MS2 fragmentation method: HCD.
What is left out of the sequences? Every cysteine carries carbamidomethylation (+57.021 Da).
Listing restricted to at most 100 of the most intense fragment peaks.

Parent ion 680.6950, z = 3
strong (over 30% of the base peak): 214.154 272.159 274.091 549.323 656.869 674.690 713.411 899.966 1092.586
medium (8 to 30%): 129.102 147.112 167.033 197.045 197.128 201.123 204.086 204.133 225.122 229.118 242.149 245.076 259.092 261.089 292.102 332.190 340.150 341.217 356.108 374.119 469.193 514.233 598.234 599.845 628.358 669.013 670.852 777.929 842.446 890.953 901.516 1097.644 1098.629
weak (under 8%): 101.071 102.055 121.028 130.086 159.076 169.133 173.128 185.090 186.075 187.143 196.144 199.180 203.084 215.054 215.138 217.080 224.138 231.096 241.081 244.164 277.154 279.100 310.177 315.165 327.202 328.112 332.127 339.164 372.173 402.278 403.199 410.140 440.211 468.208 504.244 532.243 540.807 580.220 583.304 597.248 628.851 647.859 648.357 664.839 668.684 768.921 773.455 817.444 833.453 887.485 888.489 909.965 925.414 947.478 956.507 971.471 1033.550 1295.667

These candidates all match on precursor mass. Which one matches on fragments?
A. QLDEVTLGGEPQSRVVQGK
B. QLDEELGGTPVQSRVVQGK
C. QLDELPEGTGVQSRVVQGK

B

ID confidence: secure, 99%
Ion assignments: y1 147.112, y2 204.133, y3 332.190, y7 773.455, y8 901.516, y10 1097.644, y10++ 549.323, y11++ 599.845, y12++ 628.358, y13++ 656.869, y14++ 713.411, y15++ 777.929, y16++ 842.446, y17++ 899.966, y18++ 956.507, b2 242.149, b18++ 947.478, y1-H2O 129.102, y1-NH3 130.086, y3-NH3 315.165, y10-NH3++ 540.807, y13-H2O++ 647.859, y13-NH3++ 648.357, y15-H2O++ 768.921, y16-H2O++ 833.453, y17-H2O++ 890.953, b2-H2O 224.138, b2-NH3 225.122, b3-H2O 339.164, b3-NH3 340.150, b4-H2O 468.208, b4-NH3 469.193, b5-H2O 597.248, b5-NH3 598.234, b9-H2O 925.414, b17-H2O++ 909.965, a1 101.071, a2 214.154, parent-H2O+++ 674.690, int. GT 159.076, int. PV-CO 169.133, int. PV 197.128, int. LD-CO 201.123, int. DE-CO 217.080, int. LD 229.118, int. EE-CO 231.096, int. EE-H2O 241.081, int. DE 245.076, int. EE 259.092, int. VVQ 327.202, int. DEE-H2O 356.108, int. EEL 372.173, int. DEE 374.119, E immonium 102.055